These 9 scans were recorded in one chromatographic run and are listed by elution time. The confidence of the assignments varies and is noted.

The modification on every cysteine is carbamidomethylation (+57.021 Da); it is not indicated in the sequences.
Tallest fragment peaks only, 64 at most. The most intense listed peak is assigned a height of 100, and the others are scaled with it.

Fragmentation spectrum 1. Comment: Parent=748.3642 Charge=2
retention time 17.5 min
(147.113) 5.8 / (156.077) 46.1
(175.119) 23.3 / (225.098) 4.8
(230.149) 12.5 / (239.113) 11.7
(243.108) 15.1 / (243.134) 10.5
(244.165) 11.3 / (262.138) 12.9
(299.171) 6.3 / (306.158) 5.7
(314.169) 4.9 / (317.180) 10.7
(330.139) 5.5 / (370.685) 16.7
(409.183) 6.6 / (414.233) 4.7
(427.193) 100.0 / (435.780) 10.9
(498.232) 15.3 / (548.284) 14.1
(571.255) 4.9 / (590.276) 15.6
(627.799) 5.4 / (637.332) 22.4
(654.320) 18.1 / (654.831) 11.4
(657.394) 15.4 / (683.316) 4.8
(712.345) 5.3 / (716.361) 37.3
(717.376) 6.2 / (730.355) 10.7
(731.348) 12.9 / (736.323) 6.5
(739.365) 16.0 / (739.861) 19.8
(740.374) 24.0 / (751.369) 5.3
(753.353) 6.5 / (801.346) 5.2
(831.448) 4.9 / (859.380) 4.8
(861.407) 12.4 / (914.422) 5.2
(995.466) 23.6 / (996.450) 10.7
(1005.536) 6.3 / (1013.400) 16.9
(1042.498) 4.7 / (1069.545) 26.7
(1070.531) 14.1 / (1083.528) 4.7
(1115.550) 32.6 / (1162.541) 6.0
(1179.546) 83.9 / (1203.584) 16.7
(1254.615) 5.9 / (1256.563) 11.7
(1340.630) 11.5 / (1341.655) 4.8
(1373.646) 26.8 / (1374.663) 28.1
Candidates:
1. STKPSPM[Oxidation]NPLPSSH: near certain
Fragment matches: 427.193 = y4 | 1179.546 = y11 | 156.077 = y1 | 716.361 = prec-CH4SO^2 | 1115.550 = y11-CH4SO | 1069.545 = b10 | 995.466 = y9 | 637.332 = y6 | 739.861 = prec-NH3^2 | 654.320 = y12^2 | 739.365 = prec-H2O^2 | 590.276 = y11^2 | 498.232 = y9^2 | 243.108 = y2 | 230.149 = int. TK | 1340.630 = b13 | 317.180 = b3 | 409.183 = y4-H2O | 1005.536 = b10-CH4SO | 299.171 = b3-H2O | 330.139 = y3 | 751.369 = y7 | 225.098 = y2-H2O | 414.233 = b4

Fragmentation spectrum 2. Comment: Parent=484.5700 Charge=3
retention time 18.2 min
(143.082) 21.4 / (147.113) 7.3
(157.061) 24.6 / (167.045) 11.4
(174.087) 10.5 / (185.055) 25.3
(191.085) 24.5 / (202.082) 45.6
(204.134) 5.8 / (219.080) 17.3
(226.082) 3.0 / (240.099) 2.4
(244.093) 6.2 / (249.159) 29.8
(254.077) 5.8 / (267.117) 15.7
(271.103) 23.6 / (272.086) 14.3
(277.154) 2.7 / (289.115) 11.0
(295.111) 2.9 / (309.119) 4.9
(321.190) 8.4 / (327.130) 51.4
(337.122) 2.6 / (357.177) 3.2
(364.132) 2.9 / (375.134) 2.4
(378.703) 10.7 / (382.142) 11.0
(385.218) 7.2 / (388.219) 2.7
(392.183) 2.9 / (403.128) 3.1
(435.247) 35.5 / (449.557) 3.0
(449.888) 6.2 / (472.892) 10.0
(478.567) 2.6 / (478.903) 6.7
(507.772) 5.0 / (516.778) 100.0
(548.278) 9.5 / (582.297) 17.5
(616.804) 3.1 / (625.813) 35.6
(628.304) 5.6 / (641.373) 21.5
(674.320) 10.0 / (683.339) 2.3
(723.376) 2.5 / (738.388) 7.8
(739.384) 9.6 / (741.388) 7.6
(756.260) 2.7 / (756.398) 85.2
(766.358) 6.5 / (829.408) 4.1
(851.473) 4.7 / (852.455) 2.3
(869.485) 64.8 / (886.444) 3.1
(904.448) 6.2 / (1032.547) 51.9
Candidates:
1. SNSMYIDRPPSGK: near certain
Fragment matches: 516.778 = y9^2 | 756.398 = y7 | 869.485 = y8 | 1032.547 = y9 | 202.082 = b2 | 625.813 = y11^2 | 435.247 = y8^2 | 249.159 = int. YI-CO | 185.055 = b2-NH3 | 191.085 = int. SM-CO | 271.103 = b3-H2O | 641.373 = y6 | 582.297 = y10^2 | 219.080 = int. SM | 267.117 = int. MY-CO | 272.086 = b3-NH3 | 289.115 = b3 | 382.142 = int. SMY | 378.703 = y7^2 | 174.087 = a2 | 674.320 = y12-NH3^2 | 321.190 = y6^2 | 738.388 = y7-H2O | 147.113 = y1 | 385.218 = int. IDR | 204.134 = y2 | 507.772 = y9-H2O^2 | 851.473 = y8-H2O | 616.804 = y11-H2O^2 | 403.128 = b4-NH3 | 392.183 = int. YID | 364.132 = int. SMY-H2O | 295.111 = int. MY | 277.154 = int. YI | 388.219 = y4 | 478.567 = prec-H2O^3 | 852.455 = y8-NH3

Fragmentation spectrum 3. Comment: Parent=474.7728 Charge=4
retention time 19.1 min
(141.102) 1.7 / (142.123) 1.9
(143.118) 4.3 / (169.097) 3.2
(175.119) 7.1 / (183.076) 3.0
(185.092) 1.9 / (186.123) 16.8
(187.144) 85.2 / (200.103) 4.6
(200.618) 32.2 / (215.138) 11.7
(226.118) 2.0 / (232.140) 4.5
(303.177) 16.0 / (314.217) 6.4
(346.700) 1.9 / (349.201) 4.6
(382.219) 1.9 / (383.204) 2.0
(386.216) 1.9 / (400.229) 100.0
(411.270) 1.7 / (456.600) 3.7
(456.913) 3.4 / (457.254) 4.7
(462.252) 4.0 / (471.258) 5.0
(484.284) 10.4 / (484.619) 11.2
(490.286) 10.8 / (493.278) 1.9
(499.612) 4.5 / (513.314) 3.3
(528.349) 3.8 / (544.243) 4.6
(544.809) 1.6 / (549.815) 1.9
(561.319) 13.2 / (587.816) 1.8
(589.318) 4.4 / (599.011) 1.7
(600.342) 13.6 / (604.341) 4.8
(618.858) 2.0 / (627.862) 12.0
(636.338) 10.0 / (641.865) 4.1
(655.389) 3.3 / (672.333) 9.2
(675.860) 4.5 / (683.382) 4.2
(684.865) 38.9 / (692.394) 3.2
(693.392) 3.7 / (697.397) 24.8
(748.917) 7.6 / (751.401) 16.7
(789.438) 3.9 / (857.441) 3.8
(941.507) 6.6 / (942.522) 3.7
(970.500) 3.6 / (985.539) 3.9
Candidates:
1. TLGKKPPFSDKPSIPAGR: near certain
Fragment matches: 400.229 = y4 | 187.144 = a2 | 684.865 = y13^2 | 200.618 = y4^2 | 697.397 = y7 | 186.123 = int. GK | 303.177 = y3 | 600.342 = y6 | 561.319 = y16^3 | 215.138 = b2 | 636.338 = y12^2 | 672.333 = int. PPFSDK | 175.119 = y1 | 314.217 = int. GKK | 349.201 = y7^2 | 544.243 = int. PPFSD | 675.860 = y13-H2O^2 | 232.140 = y2 | 683.382 = b13-H2O^2 | 462.252 = y9-NH3^2 | 528.349 = b5 | 456.913 = y13^3 | 513.314 = y5 | 169.097 = int. PA | 226.118 = int. PAG | 383.204 = y4-NH3 | 382.219 = y4-H2O | 185.092 = int. PS | 587.816 = y11^2 | 411.270 = int. GKKP | 599.011 = y17^3 | 141.102 = int. PA-CO

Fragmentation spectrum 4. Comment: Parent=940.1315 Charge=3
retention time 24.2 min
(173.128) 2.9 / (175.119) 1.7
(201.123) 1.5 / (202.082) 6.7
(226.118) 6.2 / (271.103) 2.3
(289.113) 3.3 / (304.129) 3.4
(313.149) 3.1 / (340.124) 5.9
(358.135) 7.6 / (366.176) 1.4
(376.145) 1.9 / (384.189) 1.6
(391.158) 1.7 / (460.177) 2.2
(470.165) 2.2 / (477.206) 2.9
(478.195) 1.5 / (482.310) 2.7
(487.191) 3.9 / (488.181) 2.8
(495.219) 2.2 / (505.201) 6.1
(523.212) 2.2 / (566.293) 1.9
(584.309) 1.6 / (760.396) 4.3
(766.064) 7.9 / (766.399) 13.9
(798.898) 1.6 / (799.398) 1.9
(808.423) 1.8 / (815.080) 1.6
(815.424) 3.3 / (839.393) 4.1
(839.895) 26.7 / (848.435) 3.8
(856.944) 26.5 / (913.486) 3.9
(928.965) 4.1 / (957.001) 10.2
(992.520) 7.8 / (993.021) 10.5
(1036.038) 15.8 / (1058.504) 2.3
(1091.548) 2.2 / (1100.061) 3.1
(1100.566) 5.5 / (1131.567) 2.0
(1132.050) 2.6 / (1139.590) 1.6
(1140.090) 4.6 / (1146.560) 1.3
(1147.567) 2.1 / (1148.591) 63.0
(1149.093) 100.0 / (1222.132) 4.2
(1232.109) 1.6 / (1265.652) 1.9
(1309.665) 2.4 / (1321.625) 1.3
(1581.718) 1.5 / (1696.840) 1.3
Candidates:
1. SNSSFPQSASLPPYFSQGPSNRPPIR: near certain
Fragment matches: 1149.093 = y21^2 isotope | 1148.591 = y21^2 | 856.944 = y15^2 | 1036.038 = y19^2 | 993.021 = y18^2 isotope | 957.001 = y17^2 | 992.520 = y18^2 | 358.135 = b4-H2O | 202.082 = b2 | 226.118 = int. PQ | 505.201 = b5-H2O | 1100.566 = y20^2 isotope | 1222.132 = y22^2 | 913.486 = y16^2 | 848.435 = y15-NH3^2 | 289.113 = b3 | 313.149 = int. PQS | 1100.061 = y20^2 | 173.128 = int. SL-CO | 482.310 = y4 | 271.103 = b3-H2O | 1091.548 = y20-NH3^2 | 495.219 = a5 | 523.212 = b5 | 376.145 = b4 | 1265.652 = y23^2 | 808.423 = y14^2 | 175.119 = y1 | 1139.590 = y21-H2O^2 | 384.189 = int. PQSA | 201.123 = int. SL

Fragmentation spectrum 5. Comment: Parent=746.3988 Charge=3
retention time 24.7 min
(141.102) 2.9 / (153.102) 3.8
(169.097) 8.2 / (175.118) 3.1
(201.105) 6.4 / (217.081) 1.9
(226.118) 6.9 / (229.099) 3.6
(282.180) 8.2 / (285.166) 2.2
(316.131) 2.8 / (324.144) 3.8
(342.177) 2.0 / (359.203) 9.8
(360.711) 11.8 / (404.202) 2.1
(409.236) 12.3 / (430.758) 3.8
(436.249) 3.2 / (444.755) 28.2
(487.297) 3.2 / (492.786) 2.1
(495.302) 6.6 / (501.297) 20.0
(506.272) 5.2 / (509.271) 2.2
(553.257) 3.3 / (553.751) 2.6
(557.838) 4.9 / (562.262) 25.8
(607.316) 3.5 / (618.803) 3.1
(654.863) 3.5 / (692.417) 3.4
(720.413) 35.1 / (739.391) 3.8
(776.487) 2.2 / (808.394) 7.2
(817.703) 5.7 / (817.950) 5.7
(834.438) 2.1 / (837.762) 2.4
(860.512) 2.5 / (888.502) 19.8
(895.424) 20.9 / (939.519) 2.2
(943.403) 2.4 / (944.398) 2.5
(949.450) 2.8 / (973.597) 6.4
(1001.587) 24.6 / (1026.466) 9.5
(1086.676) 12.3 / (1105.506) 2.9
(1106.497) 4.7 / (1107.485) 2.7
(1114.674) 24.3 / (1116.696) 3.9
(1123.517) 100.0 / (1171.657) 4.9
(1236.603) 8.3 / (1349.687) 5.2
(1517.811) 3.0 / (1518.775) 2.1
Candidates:
1. QRPLPQPALLPMSSNTFPSR: near certain
Fragment matches: 1123.517 = y10 | 720.413 = b6 | 444.755 = b8^2 | 562.262 = y10^2 | 1001.587 = b9 | 1114.674 = b10 | 895.424 = y8 | 501.297 = b9^2 | 888.502 = b8 | 409.236 = b7^2 | 1086.676 = a10 | 360.711 = b6^2 | 359.203 = y3 | 1026.466 = y9 | 1236.603 = y11 | 169.097 = int. PA | 282.180 = int. PAL | 808.394 = y7 | 226.118 = int. PQ | 495.302 = b4 | 973.597 = a9 | 201.105 = int. PM-CO | 1349.687 = y12 | 506.272 = y4 | 557.838 = b10^2 | 1106.497 = y10-NH3 | 229.099 = int. PM | 607.316 = y5 | 692.417 = a6 | 553.257 = y10-H2O^2 | 618.803 = y11^2 | 175.118 = y1 | 141.102 = int. PA-CO | 1105.506 = y10-H2O | 316.131 = int. PMS | 553.751 = y10-NH3^2 | 860.512 = a8 | 285.166 = b2 | 492.786 = b9-NH3^2 | 342.177 = y3-NH3

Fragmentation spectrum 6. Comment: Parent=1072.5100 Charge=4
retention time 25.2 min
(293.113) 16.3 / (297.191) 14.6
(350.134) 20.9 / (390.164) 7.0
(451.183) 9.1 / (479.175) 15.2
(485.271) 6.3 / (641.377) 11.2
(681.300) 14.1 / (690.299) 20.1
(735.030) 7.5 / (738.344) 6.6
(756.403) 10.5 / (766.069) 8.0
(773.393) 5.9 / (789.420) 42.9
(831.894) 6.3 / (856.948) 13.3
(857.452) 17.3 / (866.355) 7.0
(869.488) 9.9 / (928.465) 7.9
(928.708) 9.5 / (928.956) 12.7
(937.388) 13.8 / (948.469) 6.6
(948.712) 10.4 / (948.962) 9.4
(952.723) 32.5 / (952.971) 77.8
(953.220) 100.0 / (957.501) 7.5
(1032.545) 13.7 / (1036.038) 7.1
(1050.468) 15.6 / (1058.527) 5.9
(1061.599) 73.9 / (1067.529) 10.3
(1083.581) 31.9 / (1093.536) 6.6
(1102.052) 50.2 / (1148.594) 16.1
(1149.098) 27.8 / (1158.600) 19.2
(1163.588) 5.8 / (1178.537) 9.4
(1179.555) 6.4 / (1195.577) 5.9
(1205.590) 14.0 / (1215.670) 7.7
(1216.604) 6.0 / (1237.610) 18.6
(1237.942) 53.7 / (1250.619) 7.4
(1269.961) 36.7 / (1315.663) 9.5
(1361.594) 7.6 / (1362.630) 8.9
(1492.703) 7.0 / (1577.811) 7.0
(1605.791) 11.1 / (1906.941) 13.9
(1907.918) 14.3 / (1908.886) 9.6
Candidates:
1. ADYEPPPSN[Deamidated]DEEALQNSILPAKPFPNSNSMYIDRPPSGK: toss-up
2. ADYEPPPSNDEEALQ[Deamidated]NSILPAKPFPNSNSMYIDRPPSGK: long shot
3. ADYEPPPSNDEEALQN[Deamidated]SILPAKPFPNSNSMYIDRPPSGK: long shot
4. ADYEPPPSNDEEALQNSILPAKPFPNSNSMYIDRPPSGK picked at isotope +1: long shot
Fragment matches, taking the likeliest candidate: 1237.942 = y34^3 | 1102.052 = y20^2 | 350.134 = b3 | 1158.600 = y21^2 | 479.175 = b4 | 297.191 = int. PAK | 1205.590 = y33^3 | 1906.941 = y17 | 1032.545 = y9 | 641.377 = y6 | 756.403 = y7 | 1067.529 = y29^3 | 869.488 = y8 | 1315.663 = y24^2 | 451.183 = a4 | 735.030 = y20^3 | 1250.619 = y11 | 390.164 = int. YEP | 1093.536 = y20-NH3^2 | 485.271 = y5 | 831.894 = y15^2 | 1163.588 = y10

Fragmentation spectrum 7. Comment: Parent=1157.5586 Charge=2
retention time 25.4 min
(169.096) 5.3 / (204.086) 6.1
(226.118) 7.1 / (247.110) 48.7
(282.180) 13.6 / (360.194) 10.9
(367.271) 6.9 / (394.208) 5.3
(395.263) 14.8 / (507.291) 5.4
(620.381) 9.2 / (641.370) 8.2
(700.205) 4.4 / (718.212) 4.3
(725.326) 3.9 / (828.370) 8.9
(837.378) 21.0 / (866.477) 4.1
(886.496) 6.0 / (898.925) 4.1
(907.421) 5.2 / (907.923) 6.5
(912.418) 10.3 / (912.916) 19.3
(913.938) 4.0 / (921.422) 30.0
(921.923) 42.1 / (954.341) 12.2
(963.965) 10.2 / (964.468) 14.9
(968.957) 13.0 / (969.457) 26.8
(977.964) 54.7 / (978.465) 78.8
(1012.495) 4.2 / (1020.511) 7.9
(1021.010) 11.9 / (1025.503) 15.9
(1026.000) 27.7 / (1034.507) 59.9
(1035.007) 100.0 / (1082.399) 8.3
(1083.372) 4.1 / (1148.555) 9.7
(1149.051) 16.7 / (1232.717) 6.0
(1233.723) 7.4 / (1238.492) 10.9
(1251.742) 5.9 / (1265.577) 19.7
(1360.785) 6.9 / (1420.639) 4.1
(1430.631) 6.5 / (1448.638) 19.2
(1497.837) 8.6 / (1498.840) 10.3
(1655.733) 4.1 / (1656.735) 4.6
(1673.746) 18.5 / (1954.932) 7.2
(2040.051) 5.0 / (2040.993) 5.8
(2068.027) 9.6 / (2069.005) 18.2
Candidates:
1. ENDEDDVHQRPLPQPALLPM: near certain
Fragment matches: 1035.007 = b18^2 isotope | 978.465 = b17^2 isotope | 1034.507 = b18^2 | 977.964 = b17^2 | 247.110 = y2 | 921.923 = b16^2 isotope | 921.422 = b16^2 | 1026.000 = b18-NH3^2 | 969.457 = b17-NH3^2 | 837.378 = b14^2 | 912.916 = b16-NH3^2 | 1448.638 = b12 | 1673.746 = b14 | 1149.051 = prec-NH3^2 | 1025.503 = b18-H2O^2 | 395.263 = int. PALL | 282.180 = int. PAL | 968.957 = b17-H2O^2 | 954.341 = b8 | 360.194 = y3 | 1238.492 = b10 | 1498.840 = y13 isotope | 912.418 = b16-H2O^2 | 1148.555 = prec-H2O^2 | 828.370 = b14-H2O^2 | 1497.837 = y13 | 1082.399 = b9 | 641.370 = y6 | 1233.723 = y11 isotope | 1954.932 = b17 | 226.118 = int. PQ | 1360.785 = y12 | 1430.631 = b12-H2O | 1232.717 = y11 | 507.291 = int. PQPAL | 394.208 = int. PQPA | 169.096 = int. PA | 1656.735 = b14-NH3 | 700.205 = b6-H2O | 718.212 = b6 | 866.477 = y8 | 1655.733 = b14-H2O | 1420.639 = a12

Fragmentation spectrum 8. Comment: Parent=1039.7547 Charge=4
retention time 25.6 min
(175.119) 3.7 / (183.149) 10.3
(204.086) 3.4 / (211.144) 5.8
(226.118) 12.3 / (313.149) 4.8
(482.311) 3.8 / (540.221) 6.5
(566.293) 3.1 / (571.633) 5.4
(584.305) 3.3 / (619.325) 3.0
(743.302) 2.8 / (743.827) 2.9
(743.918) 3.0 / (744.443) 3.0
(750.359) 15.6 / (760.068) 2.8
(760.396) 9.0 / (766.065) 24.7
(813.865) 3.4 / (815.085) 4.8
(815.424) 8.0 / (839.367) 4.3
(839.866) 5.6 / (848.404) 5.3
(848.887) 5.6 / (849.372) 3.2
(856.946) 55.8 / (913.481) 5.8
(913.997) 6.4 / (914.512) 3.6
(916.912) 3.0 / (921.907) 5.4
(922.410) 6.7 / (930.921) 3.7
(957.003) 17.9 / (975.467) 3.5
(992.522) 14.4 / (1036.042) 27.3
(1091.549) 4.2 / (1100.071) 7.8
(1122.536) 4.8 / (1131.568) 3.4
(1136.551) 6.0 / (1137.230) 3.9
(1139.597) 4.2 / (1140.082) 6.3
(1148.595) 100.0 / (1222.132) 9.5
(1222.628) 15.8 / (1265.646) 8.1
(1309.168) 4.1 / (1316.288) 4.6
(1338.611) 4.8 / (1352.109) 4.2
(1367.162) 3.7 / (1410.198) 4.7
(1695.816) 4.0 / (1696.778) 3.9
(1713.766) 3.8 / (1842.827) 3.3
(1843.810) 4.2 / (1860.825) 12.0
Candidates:
1. PLPSSHMPGAFSESNSSFPQSASLPPYFSQGPSNRPPIR: very likely
Fragment matches: 1148.595 = y21^2 | 856.946 = y15^2 | 1036.042 = y19^2 | 766.065 = y21^3 | 957.003 = y17^2 | 1222.628 = y22^2 isotope | 750.359 = b7 | 992.522 = y18^2 | 226.118 = int. PQ | 1860.825 = b18 | 183.149 = a2 | 1222.132 = y22^2 | 1265.646 = y23^2 | 815.424 = y22^3 isotope | 1100.071 = y20^2 | 922.410 = b18-NH3^2 | 540.221 = int. PSSHM | 1140.082 = y21-NH3^2 | 211.144 = b2 | 913.481 = y16^2 | 921.907 = b18-H2O^2 | 571.633 = y15^3 | 1338.611 = b13 | 313.149 = int. PQS | 815.085 = y22^3 | 1122.536 = b11 | 1139.597 = y21-H2O^2 | 1091.549 = y20-NH3^2 | 1843.810 = b18-NH3 | 1309.168 = y24^2 | 1713.766 = b17 | 482.311 = y4 | 930.921 = b18^2 | 175.119 = y1 | 975.467 = b10 | 813.865 = b16^2 | 1842.827 = b18-H2O | 584.305 = int. PQSASL | 619.325 = b6

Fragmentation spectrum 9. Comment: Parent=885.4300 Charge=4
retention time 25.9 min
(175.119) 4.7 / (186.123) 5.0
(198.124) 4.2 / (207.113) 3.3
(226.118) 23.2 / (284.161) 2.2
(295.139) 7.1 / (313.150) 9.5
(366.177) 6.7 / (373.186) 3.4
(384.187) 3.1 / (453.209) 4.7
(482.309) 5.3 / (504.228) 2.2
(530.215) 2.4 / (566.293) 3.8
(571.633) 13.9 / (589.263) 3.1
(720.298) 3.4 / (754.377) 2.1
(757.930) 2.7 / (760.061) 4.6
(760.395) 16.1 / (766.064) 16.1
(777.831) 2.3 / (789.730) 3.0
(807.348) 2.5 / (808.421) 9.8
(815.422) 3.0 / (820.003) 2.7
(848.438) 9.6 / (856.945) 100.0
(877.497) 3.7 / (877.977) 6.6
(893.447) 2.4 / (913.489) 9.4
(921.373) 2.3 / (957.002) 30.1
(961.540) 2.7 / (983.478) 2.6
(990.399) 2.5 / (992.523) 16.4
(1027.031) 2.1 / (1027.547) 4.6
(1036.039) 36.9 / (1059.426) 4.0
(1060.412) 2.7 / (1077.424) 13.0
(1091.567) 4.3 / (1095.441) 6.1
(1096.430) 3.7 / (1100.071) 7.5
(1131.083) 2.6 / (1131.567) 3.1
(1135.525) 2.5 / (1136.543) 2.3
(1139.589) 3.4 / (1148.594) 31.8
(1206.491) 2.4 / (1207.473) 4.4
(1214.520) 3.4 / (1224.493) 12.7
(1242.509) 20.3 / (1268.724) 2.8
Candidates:
1. MPGAFSESNSSFPQSASLPPYFSQGPSNRPPIR picked at isotope +1: very likely
Fragment matches: 856.945 = y15^2 | 1036.039 = y19^2 | 1148.594 = y21^2 | 957.002 = y17^2 | 226.118 = int. PQ | 1242.509 = b12 | 992.523 = y18^2 | 766.064 = y21^3 | 571.633 = y15^3 | 1077.424 = b11-H2O | 1224.493 = b12-H2O | 808.421 = y14^2 | 848.438 = y15-NH3^2 | 313.150 = int. PQS | 913.489 = y16^2 | 1100.071 = y20^2 | 295.139 = int. PQS-H2O | 1095.441 = b11 | 482.309 = y4 | 175.119 = y1 | 198.124 = int. PQ-CO | 1139.589 = y21-H2O^2 | 1214.520 = a12 | 720.298 = b7 | 373.186 = int. FPQ | 589.263 = int. PGAFSE | 384.187 = int. PQSA | 990.399 = b10-H2O | 921.373 = b9 | 504.228 = b5 | 1027.031 = y19-H2O^2

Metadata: The analysed material came from Homo sapiens. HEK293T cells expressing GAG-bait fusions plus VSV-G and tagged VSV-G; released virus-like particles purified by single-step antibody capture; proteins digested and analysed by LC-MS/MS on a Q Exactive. Conditions of this sample: strain: HEK293T; material: virus-like particles; genotype: GAG-unrelated bait (control). The experiment used HCD for fragmentation.